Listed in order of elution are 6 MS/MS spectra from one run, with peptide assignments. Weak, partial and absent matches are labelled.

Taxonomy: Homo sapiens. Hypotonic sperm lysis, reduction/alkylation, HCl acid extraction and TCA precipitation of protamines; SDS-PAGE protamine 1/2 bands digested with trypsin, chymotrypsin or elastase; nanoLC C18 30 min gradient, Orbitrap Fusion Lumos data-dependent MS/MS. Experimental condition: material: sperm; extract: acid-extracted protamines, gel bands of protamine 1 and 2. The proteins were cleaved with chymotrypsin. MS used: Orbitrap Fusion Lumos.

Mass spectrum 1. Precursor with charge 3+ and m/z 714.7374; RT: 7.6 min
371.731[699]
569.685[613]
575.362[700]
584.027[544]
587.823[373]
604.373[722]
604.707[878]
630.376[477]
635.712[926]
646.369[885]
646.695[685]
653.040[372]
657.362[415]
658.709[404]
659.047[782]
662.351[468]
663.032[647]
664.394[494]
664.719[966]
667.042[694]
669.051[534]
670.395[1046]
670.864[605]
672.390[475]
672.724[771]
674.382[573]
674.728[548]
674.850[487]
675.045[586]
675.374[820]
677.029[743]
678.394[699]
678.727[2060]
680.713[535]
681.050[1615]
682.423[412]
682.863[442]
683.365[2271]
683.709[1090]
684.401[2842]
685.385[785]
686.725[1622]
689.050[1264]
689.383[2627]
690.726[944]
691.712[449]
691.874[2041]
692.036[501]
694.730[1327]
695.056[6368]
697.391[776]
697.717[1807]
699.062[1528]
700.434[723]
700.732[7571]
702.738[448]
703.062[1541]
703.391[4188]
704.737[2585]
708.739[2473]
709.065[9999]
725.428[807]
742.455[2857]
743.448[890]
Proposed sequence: RQRQRSRRRRRRSC(cam)Q, probability 60%
Measured neutral mass: 2141.190 Da
Annotated peaks:
709.065,prec-NH3^3
708.739,prec-H2O^3
725.428,b5
657.362,y9-NH3^2
587.823,y8^2

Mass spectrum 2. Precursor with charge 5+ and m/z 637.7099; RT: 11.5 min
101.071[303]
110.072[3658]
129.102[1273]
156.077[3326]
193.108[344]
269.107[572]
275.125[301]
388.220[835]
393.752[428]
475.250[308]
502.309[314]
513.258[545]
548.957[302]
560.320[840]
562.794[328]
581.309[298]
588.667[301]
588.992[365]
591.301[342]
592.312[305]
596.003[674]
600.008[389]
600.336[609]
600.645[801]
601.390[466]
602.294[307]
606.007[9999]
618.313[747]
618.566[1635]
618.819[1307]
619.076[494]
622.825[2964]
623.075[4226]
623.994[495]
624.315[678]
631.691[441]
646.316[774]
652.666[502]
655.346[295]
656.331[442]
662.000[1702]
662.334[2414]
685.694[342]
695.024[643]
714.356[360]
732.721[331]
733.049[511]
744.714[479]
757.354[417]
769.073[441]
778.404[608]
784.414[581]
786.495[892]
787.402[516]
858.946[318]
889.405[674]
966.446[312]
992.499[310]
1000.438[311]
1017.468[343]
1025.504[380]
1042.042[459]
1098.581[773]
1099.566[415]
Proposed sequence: HMIVIHHKGGQAHHGTQNPSQDQGNSPSGK, probability 90%
Mods: none
Theoretical neutral mass: 3183.5129 Da
Explained intensity: 26%
Cleavages seen: 10 of 29
Measured neutral mass: 3183.513 Da
Specificity: one end was not made by the enzyme
Annotated peaks:
110.072,imm. H
662.334,b18^3 13C
662.000,b18^3
129.102,y1-H2O
388.220,y4
646.316,y7
889.405,y9
269.107,b2
623.994,b17^3
757.354,y8-NH3
1017.468,y10
1000.438,y10-NH3
992.499,b18^2
475.250,y5
101.071,imm. Q
581.309,b16^3
655.346,b12^2

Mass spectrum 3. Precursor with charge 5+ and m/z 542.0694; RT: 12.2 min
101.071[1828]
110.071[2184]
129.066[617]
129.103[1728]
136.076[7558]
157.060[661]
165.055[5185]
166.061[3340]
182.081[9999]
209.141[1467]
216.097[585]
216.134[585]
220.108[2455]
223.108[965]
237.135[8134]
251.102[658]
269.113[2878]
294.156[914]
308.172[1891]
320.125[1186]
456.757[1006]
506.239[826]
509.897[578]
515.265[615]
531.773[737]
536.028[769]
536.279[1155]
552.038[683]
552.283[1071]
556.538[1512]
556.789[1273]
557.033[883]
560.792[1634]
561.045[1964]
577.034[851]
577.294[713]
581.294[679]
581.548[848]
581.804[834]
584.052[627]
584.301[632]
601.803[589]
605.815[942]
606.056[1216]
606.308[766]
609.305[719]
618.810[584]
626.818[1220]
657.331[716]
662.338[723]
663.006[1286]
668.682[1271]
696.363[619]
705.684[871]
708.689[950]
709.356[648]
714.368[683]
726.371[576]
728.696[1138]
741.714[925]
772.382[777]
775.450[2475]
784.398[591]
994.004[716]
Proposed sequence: VHGLSKEQASASGAQKGRTQGGSQSSY, probability 90%
Mods: none
Theoretical neutral mass: 2705.3117 Da
Explained intensity: 44%
Cleavages seen: 9 of 26
Measured neutral mass: 2705.311 Da
Annotated peaks:
182.081,y1
237.135,b2
136.076,imm. Y
269.113,y2
110.071,imm. H
308.172,internal-HGL
101.071,imm. Q
209.141,a2
626.818,b13^2
741.714,b23^3
294.156,b3
662.338,b14^2
251.102,y2-H2O
784.398,b24^3
216.097,internal-ASG
726.371,b15^2

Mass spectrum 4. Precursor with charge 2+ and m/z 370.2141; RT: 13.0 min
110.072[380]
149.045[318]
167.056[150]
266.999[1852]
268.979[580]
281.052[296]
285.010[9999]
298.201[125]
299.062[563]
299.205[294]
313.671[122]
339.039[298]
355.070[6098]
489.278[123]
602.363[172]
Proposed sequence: HGLSGRL, probability 30%
Measured neutral mass: 738.414 Da
Annotated peaks:
110.072,imm. H
602.363,y6

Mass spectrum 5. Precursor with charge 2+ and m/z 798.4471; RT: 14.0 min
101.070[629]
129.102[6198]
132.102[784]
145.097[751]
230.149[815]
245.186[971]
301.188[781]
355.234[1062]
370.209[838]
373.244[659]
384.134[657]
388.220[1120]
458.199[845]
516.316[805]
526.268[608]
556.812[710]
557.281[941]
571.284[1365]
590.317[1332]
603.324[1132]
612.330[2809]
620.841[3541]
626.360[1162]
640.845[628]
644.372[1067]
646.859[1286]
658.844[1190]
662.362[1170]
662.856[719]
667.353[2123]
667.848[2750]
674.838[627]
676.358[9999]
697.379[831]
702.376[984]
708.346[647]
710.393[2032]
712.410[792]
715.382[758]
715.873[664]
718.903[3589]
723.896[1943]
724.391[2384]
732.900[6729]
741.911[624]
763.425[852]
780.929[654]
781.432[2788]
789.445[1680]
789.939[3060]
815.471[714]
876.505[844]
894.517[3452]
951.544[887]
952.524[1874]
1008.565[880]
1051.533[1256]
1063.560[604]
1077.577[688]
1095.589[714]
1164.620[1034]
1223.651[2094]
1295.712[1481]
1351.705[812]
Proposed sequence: ATKSKQHLGGSQQLL, probability 99%
Mods: none
Theoretical neutral mass: 1594.8791 Da
Explained intensity: 66%
Cleavages seen: 13 of 14
Measured neutral mass: 1594.880 Da
Specificity: one end was not made by the enzyme
Annotated peaks:
676.358,b13^2
732.900,b14^2
894.517,b8
789.939,prec-NH3^2
612.330,b12^2
781.432,b7
667.848,b13-NH3^2
724.391,b14-NH3^2
667.353,b13-H2O^2
1223.651,b12
723.896,b14-H2O^2
952.524,y9
789.445,prec-H2O^2
1295.712,y12
626.360,b6-H2O
603.324,b12-H2O^2
388.220,b4
644.372,b6
355.234,y3-H2O
702.376,y7
245.186,y2
951.544,b9
1008.565,b10
763.425,b7-H2O
876.505,b8-H2O
370.209,b4-H2O
230.149,internal-TK
1351.705,b13
516.316,b5
712.410,y13^2
132.102,y1
301.188,b3
145.097,a2
815.471,y8
1095.589,b11
1077.577,b11-H2O
373.244,y3
101.070,imm. Q
1063.560,y10-NH3

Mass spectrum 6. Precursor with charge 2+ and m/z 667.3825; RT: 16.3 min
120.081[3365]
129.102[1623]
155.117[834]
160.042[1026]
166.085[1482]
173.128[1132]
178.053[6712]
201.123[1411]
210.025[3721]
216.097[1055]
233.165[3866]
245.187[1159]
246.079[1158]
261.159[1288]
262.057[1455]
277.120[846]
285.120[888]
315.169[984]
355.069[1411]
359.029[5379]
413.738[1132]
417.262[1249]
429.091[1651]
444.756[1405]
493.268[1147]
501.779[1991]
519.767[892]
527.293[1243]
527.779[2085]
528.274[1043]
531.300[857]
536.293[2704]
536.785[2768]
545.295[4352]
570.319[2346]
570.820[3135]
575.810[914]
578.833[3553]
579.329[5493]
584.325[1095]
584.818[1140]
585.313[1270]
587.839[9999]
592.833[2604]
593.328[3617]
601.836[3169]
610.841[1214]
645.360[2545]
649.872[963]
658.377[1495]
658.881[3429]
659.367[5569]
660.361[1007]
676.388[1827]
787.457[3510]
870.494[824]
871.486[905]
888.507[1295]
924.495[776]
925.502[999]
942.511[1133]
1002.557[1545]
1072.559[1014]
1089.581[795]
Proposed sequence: FIRQNKTNSIL, probability 99%
Mods: none
Theoretical neutral mass: 1332.7514 Da
Explained intensity: 42%
Cleavages seen: 8 of 10
Measured neutral mass: 1332.750 Da
Annotated peaks:
659.367,b5
545.295,b9^2
233.165,a2
593.328,b10-NH3^2
787.457,b6
120.081,imm. F
601.836,b10^2
536.785,b9-NH3^2
536.293,b9-H2O^2
592.833,b10-H2O^2
501.779,b8^2
1002.557,b8
658.377,prec-H2O^2
201.123,internal-SI
444.756,b7^2
888.507,b7
261.159,b2
417.262,b3
245.187,y2
493.268,b8-NH3^2
173.128,internal-SI-CO
216.097,internal-TN
1072.559,b9-NH3
315.169,internal-NSI
871.486,b7-NH3
870.494,b7-H2O
1089.581,b9